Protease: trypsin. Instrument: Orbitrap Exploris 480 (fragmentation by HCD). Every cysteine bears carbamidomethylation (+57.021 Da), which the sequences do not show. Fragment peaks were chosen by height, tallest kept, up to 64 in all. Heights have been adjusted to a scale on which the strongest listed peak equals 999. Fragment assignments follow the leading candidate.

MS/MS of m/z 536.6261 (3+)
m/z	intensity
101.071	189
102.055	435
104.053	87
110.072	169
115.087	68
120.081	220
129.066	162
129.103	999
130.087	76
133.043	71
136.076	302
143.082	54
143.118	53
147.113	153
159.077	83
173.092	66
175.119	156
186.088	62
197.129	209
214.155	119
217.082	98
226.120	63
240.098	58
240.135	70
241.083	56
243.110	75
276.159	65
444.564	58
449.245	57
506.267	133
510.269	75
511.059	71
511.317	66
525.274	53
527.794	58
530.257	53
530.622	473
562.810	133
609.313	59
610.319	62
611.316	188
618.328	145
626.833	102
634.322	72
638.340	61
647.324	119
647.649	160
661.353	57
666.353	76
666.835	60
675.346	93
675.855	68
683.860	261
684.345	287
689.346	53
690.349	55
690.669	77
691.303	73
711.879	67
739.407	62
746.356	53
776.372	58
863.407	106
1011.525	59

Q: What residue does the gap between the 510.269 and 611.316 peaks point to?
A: The gap equals 101.047 and corresponds to threonine (T), which has a residue mass of 101.048.

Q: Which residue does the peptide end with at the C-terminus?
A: Arginine [R].

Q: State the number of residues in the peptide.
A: It has 14 residues.

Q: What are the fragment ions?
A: 175.119 [y1 +R], 510.269 [y4 +YAT], 611.316 [y5 +T], 739.407 [y6 +K], 449.245 [y8(2+) +SA], 1011.525 [y9 +N], 506.267 [y9(2+)], 562.810 [y10(2+) +L], 626.833 [y11(2+) +Q], 683.860 [y12(2+) +N], 618.328 [y11-NH3(2+)], 675.346 [y12-NH3(2+)], 101.071 [a1], 214.155 [a2], 530.622 [prec-H2O(3+)], 136.076 [immonium Y]

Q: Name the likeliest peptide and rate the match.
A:
  QINQLNSAKTYATR (prob. 99%)

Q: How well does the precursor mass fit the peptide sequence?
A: Computed m/z 536.6215, giving +8.5 ppm error.

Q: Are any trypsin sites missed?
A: The sequence shows 1: after K9.

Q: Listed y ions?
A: y1, y4, y5, y6, y8, y9, y10, y11 and y12.